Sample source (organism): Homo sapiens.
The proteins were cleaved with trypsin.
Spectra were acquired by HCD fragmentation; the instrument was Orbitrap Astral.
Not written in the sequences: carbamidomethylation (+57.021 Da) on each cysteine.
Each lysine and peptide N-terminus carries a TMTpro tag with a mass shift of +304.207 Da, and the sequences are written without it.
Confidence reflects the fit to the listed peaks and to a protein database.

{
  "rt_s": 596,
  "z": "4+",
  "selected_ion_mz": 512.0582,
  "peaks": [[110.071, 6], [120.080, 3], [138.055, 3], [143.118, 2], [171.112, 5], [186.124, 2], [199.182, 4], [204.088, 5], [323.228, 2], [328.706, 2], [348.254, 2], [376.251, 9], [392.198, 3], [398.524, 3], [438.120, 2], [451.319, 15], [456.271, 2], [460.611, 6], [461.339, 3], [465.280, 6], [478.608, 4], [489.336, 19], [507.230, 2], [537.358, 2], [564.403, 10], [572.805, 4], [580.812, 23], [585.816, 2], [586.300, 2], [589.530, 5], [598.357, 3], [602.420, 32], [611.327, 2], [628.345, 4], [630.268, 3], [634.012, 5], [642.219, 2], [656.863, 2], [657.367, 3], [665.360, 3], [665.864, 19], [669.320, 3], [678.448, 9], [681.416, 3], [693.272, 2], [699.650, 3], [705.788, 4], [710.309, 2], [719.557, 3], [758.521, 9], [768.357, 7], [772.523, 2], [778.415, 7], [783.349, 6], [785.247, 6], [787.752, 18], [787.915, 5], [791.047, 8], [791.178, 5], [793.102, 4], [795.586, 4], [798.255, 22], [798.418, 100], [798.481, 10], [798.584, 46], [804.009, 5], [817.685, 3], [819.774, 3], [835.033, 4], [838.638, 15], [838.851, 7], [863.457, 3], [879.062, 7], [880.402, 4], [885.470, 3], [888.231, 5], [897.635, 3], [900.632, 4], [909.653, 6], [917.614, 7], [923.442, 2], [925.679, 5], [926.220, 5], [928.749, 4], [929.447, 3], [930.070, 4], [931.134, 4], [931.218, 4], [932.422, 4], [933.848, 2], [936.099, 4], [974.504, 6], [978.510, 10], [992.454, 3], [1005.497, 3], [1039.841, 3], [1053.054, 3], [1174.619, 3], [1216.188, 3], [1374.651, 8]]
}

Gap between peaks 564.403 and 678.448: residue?
Delta = 114.045; match: asparagine (N) (residue mass 114.043).

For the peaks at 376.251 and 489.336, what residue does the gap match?
The residue mass of leucine or isoleucine (L/I) is 113.084, which matches the gap of 113.085.

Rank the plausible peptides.
1) ALLLGLACNHNLK, 99%

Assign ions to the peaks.
m/z 451.319: y1
m/z 564.403: y2
m/z 678.448: y3
m/z 465.280: y5²⁺
m/z 580.812: y7²⁺
m/z 665.864: y9²⁺
m/z 376.251: b1
m/z 489.336: b2
m/z 602.420: b3
m/z 772.523: b5
m/z 798.481: y4-NH3
m/z 348.254: a1
m/z 461.339: a2
m/z 110.071: Imm-H